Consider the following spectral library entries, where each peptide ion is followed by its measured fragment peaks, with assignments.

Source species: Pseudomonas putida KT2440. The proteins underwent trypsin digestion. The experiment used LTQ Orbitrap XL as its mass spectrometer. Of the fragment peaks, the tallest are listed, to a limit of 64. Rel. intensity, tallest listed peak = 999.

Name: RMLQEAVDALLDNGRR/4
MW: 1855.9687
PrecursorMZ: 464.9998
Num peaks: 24
129.102 123
136.075 80
159.092 82
173.091 72 int(EA-CO)
175.118 236 y1+
185.164 164
201.088 198 int(EA)
251.644 214 y4++
314.169 33
361.025 474
401.232 259 b3+
418.260 72
422.241 76 y7++
431.086 517
432.085 35
457.761 698 y8++
515.275 999 y9++
529.289 159 b4+
564.807 553 y10++
600.325 296 y11++
630.337 38 a5+
658.332 442 b5+
713.363 35 y6-NH3+
729.371 272 b6+
Certainty: 99%